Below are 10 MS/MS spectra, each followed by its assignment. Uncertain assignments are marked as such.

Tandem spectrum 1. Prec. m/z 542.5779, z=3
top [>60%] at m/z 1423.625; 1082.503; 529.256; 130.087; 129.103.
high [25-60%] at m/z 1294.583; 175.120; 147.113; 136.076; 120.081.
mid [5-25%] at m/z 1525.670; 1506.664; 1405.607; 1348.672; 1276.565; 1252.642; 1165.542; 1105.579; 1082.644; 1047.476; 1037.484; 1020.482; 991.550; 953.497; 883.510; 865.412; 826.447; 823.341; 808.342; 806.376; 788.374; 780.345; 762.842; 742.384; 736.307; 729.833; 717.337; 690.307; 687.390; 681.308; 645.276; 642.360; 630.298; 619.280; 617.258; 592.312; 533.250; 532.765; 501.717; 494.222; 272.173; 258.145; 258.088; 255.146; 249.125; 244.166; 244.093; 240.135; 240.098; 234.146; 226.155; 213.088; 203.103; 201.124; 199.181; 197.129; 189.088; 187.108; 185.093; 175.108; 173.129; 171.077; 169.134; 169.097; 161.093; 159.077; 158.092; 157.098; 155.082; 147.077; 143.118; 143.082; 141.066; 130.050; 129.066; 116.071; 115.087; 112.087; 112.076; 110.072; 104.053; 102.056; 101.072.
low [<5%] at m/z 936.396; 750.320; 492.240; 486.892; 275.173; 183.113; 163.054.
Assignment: no peptide assigned

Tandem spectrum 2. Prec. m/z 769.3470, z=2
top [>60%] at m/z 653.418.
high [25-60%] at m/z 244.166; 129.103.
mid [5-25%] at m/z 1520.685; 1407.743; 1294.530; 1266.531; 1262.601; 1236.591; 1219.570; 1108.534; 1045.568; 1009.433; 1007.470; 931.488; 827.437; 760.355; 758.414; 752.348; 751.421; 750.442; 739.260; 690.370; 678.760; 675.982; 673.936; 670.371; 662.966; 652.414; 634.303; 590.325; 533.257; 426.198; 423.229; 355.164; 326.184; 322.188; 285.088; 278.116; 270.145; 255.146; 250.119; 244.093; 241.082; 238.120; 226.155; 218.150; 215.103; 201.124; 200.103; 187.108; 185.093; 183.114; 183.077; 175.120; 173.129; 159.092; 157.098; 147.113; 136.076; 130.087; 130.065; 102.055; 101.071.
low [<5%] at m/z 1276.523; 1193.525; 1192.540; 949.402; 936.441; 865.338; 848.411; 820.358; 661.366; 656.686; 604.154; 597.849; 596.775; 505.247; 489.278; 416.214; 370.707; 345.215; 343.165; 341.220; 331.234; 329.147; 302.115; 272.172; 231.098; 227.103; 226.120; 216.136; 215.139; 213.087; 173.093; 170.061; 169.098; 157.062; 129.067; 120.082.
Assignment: WDQTADQTPGATPK + a sodium ion in place of a proton (+21.982 Da) (site open), 90%
Assigned peaks: Imm-Q (101.071), y(1)-H2O (129.103), y(1)-NH3 (130.087), y(1) (147.113), Imm-W (159.092), y(2)-H2O (226.155), y(2) (244.166), b(2) (302.115), y(3) (345.215), b(6) (739.260), prec-H2O(2+) (760.355), y(9) (936.441), y(10) (1007.470), y(11) (1108.534), y(12)-NH3 (1219.570), y(12) (1236.591), a(12) (1266.531), b(12)-H2O (1276.523), b(12) (1294.530)

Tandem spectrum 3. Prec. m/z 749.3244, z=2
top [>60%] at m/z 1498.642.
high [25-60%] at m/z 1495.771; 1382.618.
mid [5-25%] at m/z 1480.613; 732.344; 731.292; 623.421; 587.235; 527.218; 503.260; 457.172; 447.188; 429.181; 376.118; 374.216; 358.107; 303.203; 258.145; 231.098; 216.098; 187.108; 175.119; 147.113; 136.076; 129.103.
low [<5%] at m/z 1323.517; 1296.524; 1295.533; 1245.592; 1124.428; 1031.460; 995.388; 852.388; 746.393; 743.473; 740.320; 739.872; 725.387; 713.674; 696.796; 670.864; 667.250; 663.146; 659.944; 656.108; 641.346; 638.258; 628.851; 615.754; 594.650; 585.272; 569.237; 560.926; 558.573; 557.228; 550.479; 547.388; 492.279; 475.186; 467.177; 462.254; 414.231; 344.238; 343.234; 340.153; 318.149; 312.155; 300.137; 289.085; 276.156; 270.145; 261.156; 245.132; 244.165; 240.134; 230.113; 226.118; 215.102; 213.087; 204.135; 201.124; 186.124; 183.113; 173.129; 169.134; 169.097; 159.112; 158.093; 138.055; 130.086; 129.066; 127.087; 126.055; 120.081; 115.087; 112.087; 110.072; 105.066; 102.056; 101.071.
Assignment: DVTEAEQAEEQAR plus a sodium ion in place of a proton (+21.982 Da), site not determined, 90%
Assigned peaks: Imm-Q (101.071), Imm-E (102.056), Imm-R-NH3 (112.087), y(1)-NH3 (158.093), y(1) (175.119), a(2) (187.108), b(2) (215.102), y(3) (374.216), b(4) (467.177), y(4) (503.260), b(6) (667.250), prec-H2O(2+) (740.320), b(9) (995.388), y(9) (1031.460), b(10) (1124.428), a(12) (1295.533), b(12) (1323.517), y(12) (1382.618)

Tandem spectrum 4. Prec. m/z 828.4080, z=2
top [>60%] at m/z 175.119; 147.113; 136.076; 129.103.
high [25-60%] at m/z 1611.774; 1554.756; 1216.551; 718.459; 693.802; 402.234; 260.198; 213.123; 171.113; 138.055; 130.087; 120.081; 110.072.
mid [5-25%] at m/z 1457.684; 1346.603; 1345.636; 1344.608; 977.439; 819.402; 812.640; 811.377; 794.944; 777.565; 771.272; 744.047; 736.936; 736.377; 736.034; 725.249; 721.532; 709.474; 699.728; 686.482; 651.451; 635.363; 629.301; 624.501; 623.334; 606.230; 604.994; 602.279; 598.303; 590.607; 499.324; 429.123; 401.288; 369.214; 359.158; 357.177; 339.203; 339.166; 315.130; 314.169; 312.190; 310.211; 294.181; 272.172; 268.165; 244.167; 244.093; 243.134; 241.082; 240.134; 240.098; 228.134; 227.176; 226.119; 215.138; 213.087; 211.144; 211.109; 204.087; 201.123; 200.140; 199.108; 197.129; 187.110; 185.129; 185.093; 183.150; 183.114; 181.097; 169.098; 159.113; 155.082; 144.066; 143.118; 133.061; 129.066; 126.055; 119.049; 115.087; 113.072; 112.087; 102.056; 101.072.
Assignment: TPLGASLDEQSSSTLK plus a sodium ion in place of a proton (+21.982 Da), site not determined, 40%; else another sequence or form, 60%
Assigned peaks: Imm-Q (101.072), Imm-E (102.056), y(1)-H2O (129.103), y(1)-NH3 (130.087), y(1) (147.113), a(2) (171.113), b(2)-H2O (181.097), b(2) (199.108), y(2) (260.198), internal PLG (268.165), b(3)-H2O (294.181), b(3) (312.190), internal PLGA (339.203), b(4) (369.214), prec-H2O(2+) (819.402), y(11) (1216.551), y(13) (1344.608), y(14) (1457.684), y(15) (1554.756)

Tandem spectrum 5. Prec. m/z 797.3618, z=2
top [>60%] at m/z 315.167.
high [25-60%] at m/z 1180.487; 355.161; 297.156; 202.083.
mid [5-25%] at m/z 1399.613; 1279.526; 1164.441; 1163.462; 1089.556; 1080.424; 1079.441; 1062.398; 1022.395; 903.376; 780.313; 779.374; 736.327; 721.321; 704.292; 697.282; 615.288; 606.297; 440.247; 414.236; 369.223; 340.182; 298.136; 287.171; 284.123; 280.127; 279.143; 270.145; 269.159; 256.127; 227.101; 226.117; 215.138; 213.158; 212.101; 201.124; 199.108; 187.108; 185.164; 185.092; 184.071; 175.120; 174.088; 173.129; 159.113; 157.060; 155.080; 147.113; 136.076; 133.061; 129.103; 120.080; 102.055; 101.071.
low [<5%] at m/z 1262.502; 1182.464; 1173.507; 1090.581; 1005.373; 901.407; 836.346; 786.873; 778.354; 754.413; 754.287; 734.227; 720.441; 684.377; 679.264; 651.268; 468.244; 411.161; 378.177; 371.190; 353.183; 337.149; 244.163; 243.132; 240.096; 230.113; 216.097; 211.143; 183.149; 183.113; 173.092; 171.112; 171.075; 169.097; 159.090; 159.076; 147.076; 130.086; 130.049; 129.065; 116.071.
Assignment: NSLVTGGEDDRMSVN, 99%
Error: -0.6 ppm
Cleavages seen: 8 of 14
Assigned peaks: Imm-E (102.055), y(1) (133.061), a(2) (174.088), b(2)-H2O (184.071), b(2) (202.083), internal TGG (216.097), a(3) (287.171), b(3)-H2O (297.156), b(3)-NH3 (298.136), b(3) (315.167), b(4) (414.236), y(5) (606.297), y(6)-NH3 (704.292), y(6) (721.321), y(7) (836.346), y(10)-NH3 (1062.398), y(10) (1079.441), y(11)-NH3 (1163.462), y(11) (1180.487)

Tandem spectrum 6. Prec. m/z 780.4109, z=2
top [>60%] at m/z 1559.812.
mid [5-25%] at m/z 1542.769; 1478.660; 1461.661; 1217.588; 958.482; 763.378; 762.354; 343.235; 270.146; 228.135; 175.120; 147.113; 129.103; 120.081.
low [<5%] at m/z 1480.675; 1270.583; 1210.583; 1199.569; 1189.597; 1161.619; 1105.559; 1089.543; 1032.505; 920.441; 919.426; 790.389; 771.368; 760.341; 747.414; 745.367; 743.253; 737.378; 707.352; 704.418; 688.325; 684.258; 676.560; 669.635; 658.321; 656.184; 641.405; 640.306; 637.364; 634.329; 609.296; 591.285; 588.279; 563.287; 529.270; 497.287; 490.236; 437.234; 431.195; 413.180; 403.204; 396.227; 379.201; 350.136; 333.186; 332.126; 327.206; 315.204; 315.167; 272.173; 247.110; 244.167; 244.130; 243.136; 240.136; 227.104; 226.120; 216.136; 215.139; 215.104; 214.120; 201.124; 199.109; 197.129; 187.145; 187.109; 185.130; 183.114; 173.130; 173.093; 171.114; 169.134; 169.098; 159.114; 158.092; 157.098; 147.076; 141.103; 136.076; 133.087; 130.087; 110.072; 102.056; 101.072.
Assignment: INVQNNVDLGQPVK, carrying a sodium ion in place of a proton (+21.982 Da) at an undetermined site, 40%; else another sequence or form, 60%
Assigned peaks: Imm-Q (101.072), y(1)-H2O (129.103), y(1)-NH3 (130.087), y(1) (147.113), b(2) (228.135), b(3) (327.206), y(3) (343.235), y(6) (641.405), b(8) (919.426), b(9) (1032.505), b(10) (1089.543), y(10) (1105.559), a(11) (1189.597), b(11)-H2O (1199.569), b(11) (1217.588), prec (1559.812)

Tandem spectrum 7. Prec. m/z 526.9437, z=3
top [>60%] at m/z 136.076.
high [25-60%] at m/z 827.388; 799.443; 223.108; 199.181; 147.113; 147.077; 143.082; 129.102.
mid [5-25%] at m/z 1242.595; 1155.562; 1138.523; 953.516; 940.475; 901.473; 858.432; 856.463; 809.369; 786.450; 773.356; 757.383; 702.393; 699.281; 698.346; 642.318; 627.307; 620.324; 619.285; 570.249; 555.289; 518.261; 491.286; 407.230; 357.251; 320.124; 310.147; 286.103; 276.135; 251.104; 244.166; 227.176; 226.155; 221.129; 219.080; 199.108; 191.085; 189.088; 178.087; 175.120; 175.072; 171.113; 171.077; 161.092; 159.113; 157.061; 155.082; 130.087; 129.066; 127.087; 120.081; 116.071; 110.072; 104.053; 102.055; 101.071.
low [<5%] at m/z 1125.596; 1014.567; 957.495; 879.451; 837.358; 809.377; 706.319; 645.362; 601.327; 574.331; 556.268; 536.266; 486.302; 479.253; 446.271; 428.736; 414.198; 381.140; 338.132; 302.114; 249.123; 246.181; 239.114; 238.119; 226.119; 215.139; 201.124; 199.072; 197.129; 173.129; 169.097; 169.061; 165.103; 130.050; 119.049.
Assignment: TSTFQIN(+0.98)GKDNKPK, 90%
Error: +2.7 ppm
Cleavages seen: 8 of 13
Assigned peaks: Imm-Q (101.071), Imm-F (120.081), y(1)-H2O (129.102), y(1)-NH3 (130.087), y(1) (147.113), a(2) (161.092), b(2)-H2O (171.077), b(2) (189.088), y(2)-H2O (226.155), y(2) (244.166), y(4) (486.302), y(5) (601.327), y(7) (786.450), y(8) (901.473), y(9) (1014.567), y(10)-NH3 (1125.596)

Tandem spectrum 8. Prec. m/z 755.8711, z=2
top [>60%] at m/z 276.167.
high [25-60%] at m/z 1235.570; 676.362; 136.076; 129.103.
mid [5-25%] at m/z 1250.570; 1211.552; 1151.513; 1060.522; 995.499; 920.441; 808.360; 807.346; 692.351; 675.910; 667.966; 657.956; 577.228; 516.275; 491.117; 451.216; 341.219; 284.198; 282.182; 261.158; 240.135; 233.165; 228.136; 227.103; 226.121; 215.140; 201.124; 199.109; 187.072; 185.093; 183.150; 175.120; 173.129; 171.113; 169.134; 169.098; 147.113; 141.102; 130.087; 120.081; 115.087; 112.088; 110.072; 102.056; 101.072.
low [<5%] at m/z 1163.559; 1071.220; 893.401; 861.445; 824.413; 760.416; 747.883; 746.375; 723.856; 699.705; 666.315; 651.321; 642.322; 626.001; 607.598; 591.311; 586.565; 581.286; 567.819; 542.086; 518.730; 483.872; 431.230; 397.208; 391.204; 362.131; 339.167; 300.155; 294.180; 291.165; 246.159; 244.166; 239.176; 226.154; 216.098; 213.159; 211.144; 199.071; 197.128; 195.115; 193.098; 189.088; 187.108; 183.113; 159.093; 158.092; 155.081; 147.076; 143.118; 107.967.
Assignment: TVLDPVTGDLSDTR and a sodium ion in place of a proton (+21.982 Da), position not fixed by the fragments, 35%; else another sequence or form, 65%
Assigned peaks: Imm-R-NH3 (112.088), y(1)-NH3 (158.092), a(2) (173.129), y(1) (175.120), b(2)-H2O (183.113), b(2) (201.124), y(2) (276.167), b(4) (451.216), y(5) (591.311), b(9) (920.441), y(10) (1060.522), b(12) (1235.570)

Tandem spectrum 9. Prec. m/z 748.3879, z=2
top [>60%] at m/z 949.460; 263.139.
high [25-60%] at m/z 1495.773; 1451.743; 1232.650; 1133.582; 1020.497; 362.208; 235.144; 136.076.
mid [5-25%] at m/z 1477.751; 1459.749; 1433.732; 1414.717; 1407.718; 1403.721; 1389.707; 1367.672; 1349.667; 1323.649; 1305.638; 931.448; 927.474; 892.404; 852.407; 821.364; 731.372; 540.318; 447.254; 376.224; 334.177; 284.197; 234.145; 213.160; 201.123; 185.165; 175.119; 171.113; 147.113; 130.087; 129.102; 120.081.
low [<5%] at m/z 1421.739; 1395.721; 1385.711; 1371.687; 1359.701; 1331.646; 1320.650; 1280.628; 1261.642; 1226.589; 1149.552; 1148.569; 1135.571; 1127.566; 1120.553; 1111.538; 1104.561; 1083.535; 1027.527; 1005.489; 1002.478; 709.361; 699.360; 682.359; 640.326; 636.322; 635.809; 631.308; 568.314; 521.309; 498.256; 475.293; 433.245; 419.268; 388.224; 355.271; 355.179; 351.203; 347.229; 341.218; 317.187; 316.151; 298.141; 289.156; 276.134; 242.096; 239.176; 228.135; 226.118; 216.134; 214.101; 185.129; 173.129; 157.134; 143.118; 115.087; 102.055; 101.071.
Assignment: WERKFSDAIQSK with an M+1 precursor, 45%; else another sequence or form, 55%
Assigned peaks: Imm-Q (101.071), Imm-E (102.055), Imm-F (120.081), y(1)-H2O (129.102), y(1)-NH3 (130.087), y(1) (147.113), y(2)-H2O (216.134), y(2) (234.145), y(3) (362.208), y(4) (475.293), y(7)-NH3 (731.372), b(7)-H2O (931.448), b(7) (949.460), b(8)-H2O (1002.478), b(8) (1020.497), b(9) (1133.582), b(10) (1261.642), b(11)-NH3 (1331.646)

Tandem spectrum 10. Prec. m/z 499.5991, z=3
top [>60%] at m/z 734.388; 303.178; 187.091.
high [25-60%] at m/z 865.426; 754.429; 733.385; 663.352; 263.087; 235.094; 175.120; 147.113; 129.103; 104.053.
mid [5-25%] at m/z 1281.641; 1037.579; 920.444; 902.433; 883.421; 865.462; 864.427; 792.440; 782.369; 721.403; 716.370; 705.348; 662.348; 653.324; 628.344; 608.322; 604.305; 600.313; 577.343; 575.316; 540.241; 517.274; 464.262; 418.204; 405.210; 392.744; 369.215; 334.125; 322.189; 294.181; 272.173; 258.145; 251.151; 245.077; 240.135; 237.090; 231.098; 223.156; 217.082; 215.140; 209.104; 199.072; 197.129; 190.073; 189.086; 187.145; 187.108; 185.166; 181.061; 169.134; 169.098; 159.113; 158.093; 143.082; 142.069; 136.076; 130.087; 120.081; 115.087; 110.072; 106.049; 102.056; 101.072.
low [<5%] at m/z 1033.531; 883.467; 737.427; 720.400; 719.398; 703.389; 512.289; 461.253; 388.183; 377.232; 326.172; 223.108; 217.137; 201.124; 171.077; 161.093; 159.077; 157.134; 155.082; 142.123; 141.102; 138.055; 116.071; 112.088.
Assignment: AALAHISGATSVDQR, 99%
Error: +0.8 ppm
Cleavages seen: 10 of 14
Assigned peaks: Imm-Q (101.072), Imm-H (110.072), Imm-R-NH3 (112.088), a(2) (115.087), b(2) (143.082), y(1)-NH3 (158.093), y(1) (175.120), internal ISG-H2O (240.135), internal ISG (258.145), y(2) (303.178), internal LAH (322.189), y(3) (418.204), b(5) (464.262), y(4) (517.274), b(6) (577.343), y(5) (604.305), b(14)-NH3(2+) (653.324), b(8)-H2O (703.389), y(6) (705.348), b(8) (721.403), b(9) (792.440), y(9)-H2O (902.433), y(9) (920.444), y(10) (1033.531)

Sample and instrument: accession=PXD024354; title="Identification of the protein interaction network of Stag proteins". Organism(s): Homo sapiens. The study maps chromatin-bound STAG1 (SA1) interaction partners in HCT116 cells with and without acute auxin-induced RAD21 (cohesin) degradation. SA1 immunoprecipitations from untreated, auxin-treated, control siRNA and SA1 siRNA cells, plus IgG mock pulldowns, were compared by label-free quantification in three biological replicates. Chromatin fractionation, SA1 or IgG immunoprecipitation, short SDS-PAGE run, in-gel TCEP reduction, chloroacetamide alkylation, trypsin digestion; nanoLC C18 60 min gradient on Q Exactive Plus, DDA top10 HCD, MaxQuant LFQ and MSstats. Proteins were subjected to digestion with trypsin. Multiply charged fragments may be listed at their singly charged m/z, since the data were charge-deconvoluted.